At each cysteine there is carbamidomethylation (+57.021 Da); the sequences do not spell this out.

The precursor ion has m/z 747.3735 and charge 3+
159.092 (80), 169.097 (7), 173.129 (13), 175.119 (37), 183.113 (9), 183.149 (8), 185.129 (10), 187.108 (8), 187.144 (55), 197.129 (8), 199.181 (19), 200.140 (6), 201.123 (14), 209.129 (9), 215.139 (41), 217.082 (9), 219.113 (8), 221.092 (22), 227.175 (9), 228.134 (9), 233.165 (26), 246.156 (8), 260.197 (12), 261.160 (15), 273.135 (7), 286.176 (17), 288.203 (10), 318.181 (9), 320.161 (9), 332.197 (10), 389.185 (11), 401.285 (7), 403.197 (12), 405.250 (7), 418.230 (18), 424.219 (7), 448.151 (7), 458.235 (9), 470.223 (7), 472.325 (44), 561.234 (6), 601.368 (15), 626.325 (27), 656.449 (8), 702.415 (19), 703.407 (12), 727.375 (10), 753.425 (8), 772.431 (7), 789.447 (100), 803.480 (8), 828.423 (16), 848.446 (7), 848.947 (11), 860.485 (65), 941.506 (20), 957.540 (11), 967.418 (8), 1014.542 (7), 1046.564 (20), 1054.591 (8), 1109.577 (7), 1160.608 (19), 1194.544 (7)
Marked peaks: y1 = 175.119 | y2 = 288.203 | y3 = 401.285 | y4 = 472.325 | y5 = 601.368 | y6 = 702.415 | y7 = 789.447 | y8 = 860.485 | y9 = 1046.564 | y10 = 1160.608 | b2 = 221.092 | b3 = 320.161 | b9 = 967.418 | b11 = 1194.544 | b4-H2O = 389.185 | VS-H2O internal = 169.097 | SI-CO internal = 173.129 | SI-H2O internal = 183.113 | AL internal = 185.129 | VS internal = 187.108 | IT-CO internal = 187.144 | IT-H2O internal = 197.129 | LL-CO internal = 199.181 | IN-CO internal = 200.140 | SI internal = 201.123 | IT internal = 215.139 | TD internal = 217.082 | LL internal = 227.175 | IN internal = 228.134 | TDAC internal = 448.151 | W immonium = 159.092
Best candidate: YGVSITDACINWASTEALLR (99%)
Modifications: only the fixed ones; Formula: C98H154N26O32S; Monoisotopic mass: 2239.0943 Da; Precursor mass error: +1.9 ppm; Share of listed intensity explained: 66%; Bond coverage: 13 of 19; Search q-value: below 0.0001; From protein: Phospho-2-dehydro-3-deoxyheptonate aldolase (aroF, B6EGC3); Residues: 322-341; Order not shown by the fragments: Y1-G2, S4-C9

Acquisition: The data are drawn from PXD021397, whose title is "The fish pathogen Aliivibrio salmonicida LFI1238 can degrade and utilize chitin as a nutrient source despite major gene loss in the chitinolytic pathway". Sample from Aliivibrio salmonicida LFI1238. The study tests whether the fish pathogen Aliivibrio salmonicida LFI1238 can degrade and use chitin despite gene decay in its chitinolytic pathway. Proteomics was done on cultures grown on beta-chitin as the sole carbon source, split into supernatant, cell pellet and substrate-bound fractions, to detect the chitinase and lytic polysaccharide monooxygenases. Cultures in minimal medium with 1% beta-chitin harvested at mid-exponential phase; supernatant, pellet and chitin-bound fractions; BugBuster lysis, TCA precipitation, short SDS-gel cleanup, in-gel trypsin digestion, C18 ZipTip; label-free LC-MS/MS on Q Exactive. Experimental condition: strain: LFI1238; medium: minimal medium with 1% beta-chitin as sole carbon source; time: mid-exponential phase. The peptides result from digestion with trypsin. Precursors were fragmented using HCD; instrument: Q Exactive.